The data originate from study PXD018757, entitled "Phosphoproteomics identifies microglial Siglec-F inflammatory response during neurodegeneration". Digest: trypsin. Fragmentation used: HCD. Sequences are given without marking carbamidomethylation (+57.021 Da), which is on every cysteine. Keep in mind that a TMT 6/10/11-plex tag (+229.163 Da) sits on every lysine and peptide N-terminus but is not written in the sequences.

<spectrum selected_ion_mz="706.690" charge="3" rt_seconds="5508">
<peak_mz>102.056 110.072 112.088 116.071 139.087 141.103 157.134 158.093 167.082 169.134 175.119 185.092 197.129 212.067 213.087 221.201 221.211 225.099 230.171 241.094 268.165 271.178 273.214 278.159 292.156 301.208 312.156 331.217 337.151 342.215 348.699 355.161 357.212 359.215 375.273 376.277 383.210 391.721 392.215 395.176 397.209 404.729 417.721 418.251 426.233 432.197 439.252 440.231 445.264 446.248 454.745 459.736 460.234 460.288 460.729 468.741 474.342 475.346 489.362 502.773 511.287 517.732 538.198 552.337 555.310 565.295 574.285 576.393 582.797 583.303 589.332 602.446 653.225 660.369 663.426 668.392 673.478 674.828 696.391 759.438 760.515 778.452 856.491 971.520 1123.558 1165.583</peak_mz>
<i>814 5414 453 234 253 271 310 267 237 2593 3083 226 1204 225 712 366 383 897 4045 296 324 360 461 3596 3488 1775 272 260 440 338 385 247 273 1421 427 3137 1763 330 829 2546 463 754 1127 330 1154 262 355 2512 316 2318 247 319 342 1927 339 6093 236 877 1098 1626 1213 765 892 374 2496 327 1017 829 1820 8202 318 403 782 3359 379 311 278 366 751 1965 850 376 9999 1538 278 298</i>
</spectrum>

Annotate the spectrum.
immonium E (102.056) | immonium H (110.072) | immonium R-NH3 (112.088) | y1-NH3 (158.093) | int(PV-CO) (169.134) | y1 (175.119) | int(DP-CO) (185.092) | int(PV) (197.129) | int(DP) (213.087) | int(SH) (225.099) | intact tag (230.171) | int(PVA) (268.165) | y2-NH3 (271.178) | b3++ (292.156) | int(DPV) (312.156) | a1 (331.217) | y3-NH3 (342.215) | b4++ (348.699) | b1 (359.215) | b5-H3PO4++ (383.210) | int(PVAE) (397.209) | a2 (418.251) | b5++ (432.197) | b6-H3PO4++ (440.231) | b2 (446.248) | y4 (460.288) | b7-H3PO4++ (468.741) | b7++ (517.732) | a3 (555.310) | b3-H2O (565.295) | b9-H3PO4++ (582.797) | b3 (583.303) | y5 (589.332) | y6 (660.369) | a4 (668.392) | b4 (696.391) | y7 (759.438) | y8 (856.491) | y9 (971.520)

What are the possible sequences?
ESHLS(+79.97)NGLDPVAETAIR
Confidence: secure, 99%
Close rivals: none in contention